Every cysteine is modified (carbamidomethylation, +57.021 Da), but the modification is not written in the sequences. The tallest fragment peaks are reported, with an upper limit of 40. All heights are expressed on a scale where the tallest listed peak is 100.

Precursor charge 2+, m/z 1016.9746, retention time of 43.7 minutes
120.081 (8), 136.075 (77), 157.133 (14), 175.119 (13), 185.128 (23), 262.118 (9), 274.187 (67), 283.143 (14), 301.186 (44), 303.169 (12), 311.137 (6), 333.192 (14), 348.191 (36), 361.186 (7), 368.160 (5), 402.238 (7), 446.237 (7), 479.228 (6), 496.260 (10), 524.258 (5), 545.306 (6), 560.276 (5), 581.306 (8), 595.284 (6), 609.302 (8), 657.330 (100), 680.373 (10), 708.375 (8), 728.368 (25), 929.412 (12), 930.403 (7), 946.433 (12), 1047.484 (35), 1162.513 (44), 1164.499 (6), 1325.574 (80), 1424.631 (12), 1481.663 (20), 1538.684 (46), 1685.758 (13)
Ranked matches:
* ALYFGGVYDTW[Dioxidation]APGGGDVR, fairly high
Modifications: dioxidation on W11
Formula: C93H129N23O29
Monoisotopic mass: 2031.9327 Da
Share of listed intensity explained: 85%
Cleavages seen: 15 of 18
Protein match: Photosystem II CP43 reaction center protein (psbC, P56778)
Observed mass: 2031.935 Da
Order not fixed by the main ion series: A1-L2, G16-D17
Marked peaks: 120.081 imm(F), 136.075 imm(Y), 157.133 a2, 175.119 y1, 185.128 b2, 262.118 internal FGG, 274.187 y2, 283.143 internal YF-CO, 311.137 internal YF, 348.191 b3, 361.186 internal FGGV, 368.160 internal YFG, 446.237 y4, 560.276 y6, 581.306 a6, 609.302 b6, 657.330 y7, 680.373 a7, 708.375 b7, 728.368 y8, 929.412 y9-NH3, 946.433 y9, 1047.484 y10, 1162.513 y11, 1325.574 y12, 1424.631 y13, 1481.663 y14, 1538.684 y15, 1685.758 y16

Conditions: Sample from Arabidopsis thaliana. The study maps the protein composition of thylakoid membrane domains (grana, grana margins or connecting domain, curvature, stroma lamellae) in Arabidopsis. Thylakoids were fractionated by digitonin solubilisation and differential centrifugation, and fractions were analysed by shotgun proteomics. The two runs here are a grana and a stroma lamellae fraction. Peptides were generated by digestion with trypsin. Instrument: Q Exactive, HCD.